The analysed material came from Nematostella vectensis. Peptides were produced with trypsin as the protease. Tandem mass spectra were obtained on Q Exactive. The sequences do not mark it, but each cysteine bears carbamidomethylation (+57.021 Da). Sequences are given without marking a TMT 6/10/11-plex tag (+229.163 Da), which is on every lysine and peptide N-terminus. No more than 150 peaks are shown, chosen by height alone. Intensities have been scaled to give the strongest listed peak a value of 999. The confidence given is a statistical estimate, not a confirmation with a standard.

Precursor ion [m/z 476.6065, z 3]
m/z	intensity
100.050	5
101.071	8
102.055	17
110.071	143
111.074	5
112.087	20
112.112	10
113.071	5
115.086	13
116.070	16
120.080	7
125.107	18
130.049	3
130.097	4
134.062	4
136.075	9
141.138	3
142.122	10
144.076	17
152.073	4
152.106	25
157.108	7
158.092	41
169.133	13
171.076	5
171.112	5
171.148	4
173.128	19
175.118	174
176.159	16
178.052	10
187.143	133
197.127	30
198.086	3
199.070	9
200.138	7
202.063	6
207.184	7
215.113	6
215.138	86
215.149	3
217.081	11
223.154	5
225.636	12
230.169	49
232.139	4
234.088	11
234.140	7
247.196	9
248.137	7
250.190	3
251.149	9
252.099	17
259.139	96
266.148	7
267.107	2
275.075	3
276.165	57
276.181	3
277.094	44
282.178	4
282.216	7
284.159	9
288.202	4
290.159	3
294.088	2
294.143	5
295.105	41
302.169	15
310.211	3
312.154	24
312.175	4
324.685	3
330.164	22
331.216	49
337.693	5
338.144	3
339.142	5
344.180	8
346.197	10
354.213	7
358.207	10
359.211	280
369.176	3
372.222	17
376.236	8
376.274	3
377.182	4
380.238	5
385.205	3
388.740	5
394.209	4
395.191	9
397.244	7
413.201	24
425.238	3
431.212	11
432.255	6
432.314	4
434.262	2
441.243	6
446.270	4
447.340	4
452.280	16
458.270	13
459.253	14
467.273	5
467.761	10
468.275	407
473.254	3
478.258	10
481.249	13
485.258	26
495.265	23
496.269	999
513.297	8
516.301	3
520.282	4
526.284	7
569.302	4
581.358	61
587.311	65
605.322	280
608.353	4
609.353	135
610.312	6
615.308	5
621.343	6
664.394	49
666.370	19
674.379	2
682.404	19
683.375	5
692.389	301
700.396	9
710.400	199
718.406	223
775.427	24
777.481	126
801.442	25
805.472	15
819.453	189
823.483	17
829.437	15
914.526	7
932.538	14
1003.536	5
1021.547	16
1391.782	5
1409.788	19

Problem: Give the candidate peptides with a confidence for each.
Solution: EHLTLESLTR
Estimated confidence: very strong, 99%

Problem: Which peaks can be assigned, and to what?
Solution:
- b2, 496.269
- a2, 468.275
- b4-H2O, 692.389
- y5, 605.322
- b1, 359.211
- y6, 718.406
- b4, 710.400
- y7, 819.453
- y1, 175.118
- immonium H, 110.071
- b3, 609.353
- int. LT-CO, 187.143
- y2-NH3, 259.139
- int. LT, 215.138
- y5-H2O, 587.311
- a3, 581.358
- y2, 276.165
- tag ion, 230.169
- a1, 331.216
- y1-NH3, 158.092
- int. LT-H2O, 197.127
- y7-H2O, 801.442
- int. LES-H2O, 312.154
- int. LES, 330.164
- immonium R-NH3, 112.087
- a4, 682.404
- b5, 823.483
- y3-NH3, 372.222
- immonium E, 102.055
- b7-H2O, 1021.547
- int. SLT, 302.169
- b5-H2O, 805.472
- y8, 932.538
- y4-NH3, 459.253
- y4-H2O, 458.270
- int. TLES, 431.212
- int. ES, 217.081
- b2-H2O, 478.258
- b6-H2O 2+, 467.761
- int. HL, 251.149
- int. ES-H2O, 199.070
- y6-H2O, 700.396
- int. SLT-H2O, 284.159
- int. TLE, 344.180
- y8-H2O, 914.526
- y1-H2O, 157.108
- immonium H isotope, 111.074
- int. HL-CO, 223.154
- b7 2+, 520.282

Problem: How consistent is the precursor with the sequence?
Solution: Theoretical m/z 476.6067; mass error -0.4 ppm.

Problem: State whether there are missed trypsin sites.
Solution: There are none.